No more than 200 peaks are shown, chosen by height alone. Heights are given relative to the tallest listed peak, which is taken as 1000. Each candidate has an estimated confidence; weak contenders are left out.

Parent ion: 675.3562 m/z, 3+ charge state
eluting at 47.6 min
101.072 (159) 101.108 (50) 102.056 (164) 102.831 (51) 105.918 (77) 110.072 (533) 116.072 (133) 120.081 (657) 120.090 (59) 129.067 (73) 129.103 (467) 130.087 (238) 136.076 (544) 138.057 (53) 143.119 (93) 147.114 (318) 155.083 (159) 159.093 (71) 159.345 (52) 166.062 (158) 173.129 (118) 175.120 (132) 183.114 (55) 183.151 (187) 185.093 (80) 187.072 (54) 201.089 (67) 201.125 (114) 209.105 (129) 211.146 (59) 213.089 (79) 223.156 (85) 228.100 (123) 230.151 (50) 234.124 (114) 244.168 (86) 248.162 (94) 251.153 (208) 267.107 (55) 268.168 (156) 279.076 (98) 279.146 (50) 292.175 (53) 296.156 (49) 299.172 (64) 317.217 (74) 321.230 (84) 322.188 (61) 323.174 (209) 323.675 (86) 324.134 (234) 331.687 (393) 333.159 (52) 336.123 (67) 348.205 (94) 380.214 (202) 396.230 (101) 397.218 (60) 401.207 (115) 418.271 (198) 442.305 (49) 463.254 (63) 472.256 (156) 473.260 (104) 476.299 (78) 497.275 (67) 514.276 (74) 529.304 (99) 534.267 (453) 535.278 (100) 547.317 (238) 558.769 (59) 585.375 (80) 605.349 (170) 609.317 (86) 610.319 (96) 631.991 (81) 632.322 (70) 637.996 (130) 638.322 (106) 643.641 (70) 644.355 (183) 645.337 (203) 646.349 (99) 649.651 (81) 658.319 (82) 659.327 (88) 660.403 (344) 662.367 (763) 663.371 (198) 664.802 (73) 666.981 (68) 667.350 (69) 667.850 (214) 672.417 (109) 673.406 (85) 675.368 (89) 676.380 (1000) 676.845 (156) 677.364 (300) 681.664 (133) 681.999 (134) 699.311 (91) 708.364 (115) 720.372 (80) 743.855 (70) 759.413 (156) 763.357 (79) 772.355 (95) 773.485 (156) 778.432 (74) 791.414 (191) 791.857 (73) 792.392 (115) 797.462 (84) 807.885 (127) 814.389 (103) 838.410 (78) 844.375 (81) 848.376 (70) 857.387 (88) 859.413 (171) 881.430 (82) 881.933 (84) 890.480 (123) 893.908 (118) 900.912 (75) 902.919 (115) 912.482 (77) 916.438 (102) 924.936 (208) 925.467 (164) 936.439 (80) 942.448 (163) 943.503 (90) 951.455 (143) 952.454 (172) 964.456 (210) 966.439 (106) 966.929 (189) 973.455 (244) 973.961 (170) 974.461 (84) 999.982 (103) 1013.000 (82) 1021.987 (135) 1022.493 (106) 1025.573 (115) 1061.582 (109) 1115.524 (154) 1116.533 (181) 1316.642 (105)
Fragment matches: 147.11 y1; 248.16 y2; 472.26 y4; 609.32 y5; 952.45 y8; 1115.52 y9; 658.32 y11++; 211.15 b2; 268.17 b3; 129.10 y1-H2O; 130.09 y1-NH3; 230.15 y2-H2O; 116.07 y2-NH3++; 296.16 y5-H2O++; 183.15 a2; 101.07 imm. Q; 101.11 imm. K; 102.06 imm. E; 110.07 imm. H; 136.08 imm. Y; 473.26 y4 13C; 1116.53 y9 13C
Best hit: LPGLQTVSIYDEVHSHTK (strong)
Modified residues: none; Molecular formula: C90H142N24O29; Mass error: +4.6 ppm; Share of listed intensity explained: 19%; Cleavages seen: 9 of 17; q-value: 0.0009; Species: Saccharomyces cerevisiae; Neutral mass: 2023.047 Da; Residues whose order the peaks leave open: L1-P2, L4-V7, S8-I9, D11-V13, S15-H16

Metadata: Species of origin: Saccharomyces cerevisiae. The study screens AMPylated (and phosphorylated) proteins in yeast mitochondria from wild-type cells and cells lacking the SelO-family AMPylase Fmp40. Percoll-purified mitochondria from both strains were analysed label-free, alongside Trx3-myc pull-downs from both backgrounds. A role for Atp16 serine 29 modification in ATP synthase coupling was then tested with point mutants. Percoll-gradient purified mitochondria from YPGlyA-grown cells, guanidine lysis, acetone precipitation, tryptic digestion; Evosep One with Orbitrap Exploris 480, DDA positive mode; searches include phosphoadenosine (HKSTY) and phosphorylation variable modifications. The enzyme used for digestion was trypsin. Acquired with HCD fragmentation.